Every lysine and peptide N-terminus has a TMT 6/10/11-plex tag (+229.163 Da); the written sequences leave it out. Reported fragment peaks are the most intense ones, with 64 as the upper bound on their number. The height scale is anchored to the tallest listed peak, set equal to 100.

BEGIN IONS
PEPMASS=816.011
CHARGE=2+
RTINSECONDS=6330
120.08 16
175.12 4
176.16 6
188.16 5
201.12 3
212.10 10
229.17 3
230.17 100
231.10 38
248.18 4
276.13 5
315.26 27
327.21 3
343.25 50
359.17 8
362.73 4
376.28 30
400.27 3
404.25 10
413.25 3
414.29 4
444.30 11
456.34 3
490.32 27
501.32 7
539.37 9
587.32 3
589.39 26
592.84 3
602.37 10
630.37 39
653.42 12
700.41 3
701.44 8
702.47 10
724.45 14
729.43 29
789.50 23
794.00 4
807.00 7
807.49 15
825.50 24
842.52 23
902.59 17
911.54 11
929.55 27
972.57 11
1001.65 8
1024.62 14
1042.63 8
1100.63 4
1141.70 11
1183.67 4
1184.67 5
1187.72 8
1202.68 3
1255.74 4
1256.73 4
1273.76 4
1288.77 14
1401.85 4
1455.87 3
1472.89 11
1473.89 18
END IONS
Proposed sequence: LTGEVLSIVNK
Probability: 0.99
Modifications: only the fixed ones; Elemental formula: C68[13C]8H133N15[15N]2O21; Calculated mass: 1630.0071 Da; From protein: Flotillin-1 (Flo1, O61491); Organism: Drosophila melanogaster; Observed mass: 1630.007 Da
Assignments:
- int. LS, 201.12
- cleaved tag, 230.17
- a1, 315.26
- b1, 343.25
- y1, 376.28
- b2, 444.30
- y2, 490.32
- b3, 501.32
- y3, 589.39
- a4, 602.37
- b4, 630.37
- a5, 701.44
- y4, 702.47
- b5, 729.43
- y5, 789.50
- parent-H2O++, 807.00
- parent-NH3++, 807.49
- b6, 842.52
- y6, 902.59
- b7-H2O, 911.54
- b7, 929.55
- y7, 1001.65
- b8-H2O, 1024.62
- b8, 1042.63
- b9, 1141.70
- y9, 1187.72
- b10, 1255.74
- y10, 1288.77

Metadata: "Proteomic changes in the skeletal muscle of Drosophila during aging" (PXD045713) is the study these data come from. The origin of the sample is Drosophila melanogaster. Conditions of this sample: run type: fraction series; strain: w1118; material: thorax (skeletal muscle), male; mixed conditions: age 1 week and 8 weeks; fraction: 6. Proteolysis was carried out with trypsin. Measured on Orbitrap Fusion (HCD).